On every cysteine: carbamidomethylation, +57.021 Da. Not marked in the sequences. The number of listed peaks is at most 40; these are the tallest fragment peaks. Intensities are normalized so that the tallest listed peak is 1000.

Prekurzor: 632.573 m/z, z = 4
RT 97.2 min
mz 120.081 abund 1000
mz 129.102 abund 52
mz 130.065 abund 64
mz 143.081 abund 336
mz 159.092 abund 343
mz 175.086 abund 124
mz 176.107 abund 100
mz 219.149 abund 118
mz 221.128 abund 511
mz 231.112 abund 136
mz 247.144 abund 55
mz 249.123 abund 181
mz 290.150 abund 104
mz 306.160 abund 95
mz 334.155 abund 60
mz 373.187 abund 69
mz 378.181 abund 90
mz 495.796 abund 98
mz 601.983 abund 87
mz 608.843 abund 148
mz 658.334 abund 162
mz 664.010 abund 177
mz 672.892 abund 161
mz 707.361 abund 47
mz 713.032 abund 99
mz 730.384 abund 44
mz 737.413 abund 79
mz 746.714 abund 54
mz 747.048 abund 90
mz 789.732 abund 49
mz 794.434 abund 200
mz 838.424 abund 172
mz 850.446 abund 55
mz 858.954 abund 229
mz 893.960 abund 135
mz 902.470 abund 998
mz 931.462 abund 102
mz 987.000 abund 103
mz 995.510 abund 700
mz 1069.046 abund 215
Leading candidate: (carb)-VFTFWSENEKPEVRRFGVEK
Assignment confidence: very likely
Close rivals: none found
Mods: carbamylation on the N-terminus
Calculated monoisotopic mass: 2526.2656 Da
Intensity explained: 85%
Bonds covered: 11 of 19
Taxon: Trichoplusia ni
Neutral mass: 2526.263 Da
Peak labels: [(120.081, "imm. F"), (902.470, "y15 2+"), (995.510, "y16 2+"), (221.128, "int(FT-CO)"), (159.092, "imm. W"), (143.081, "b1"), (858.954, "y14 2+"), (1069.046, "y17 2+"), (794.434, "y13 2+"), (249.123, "int(FT)"), (664.010, "y16 3+"), (672.892, "y11 2+"), (608.843, "y10 2+"), (231.112, "int(FT-H2O)"), (893.960, "y15-NH3 2+"), (290.150, "b2"), (987.000, "y16-NH3 2+"), (713.032, "y17 3+"), (495.796, "y8 2+"), (306.160, "int(FW-CO)"), (747.048, "y18 3+ iso1"), (601.983, "y15 3+"), (737.413, "y12 2+"), (373.187, "b3-H2O"), (334.155, "int(FW)"), (850.446, "y14-NH3 2+"), (746.714, "y18 3+"), (129.102, "y1-H2O")]

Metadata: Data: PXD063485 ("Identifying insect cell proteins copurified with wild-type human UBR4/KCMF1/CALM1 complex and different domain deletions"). This sample is of Trichoplusia ni origin. The sample: strain: High Five cells; material: purified recombinant human UBR4/KCMF1/CALM1 complex with copurified insect proteins; extract: HisTrap affinity and size-exclusion purification. For digestion, trypsin was used. The spectra come from Orbitrap Exploris 480, and fragmentation was by HCD.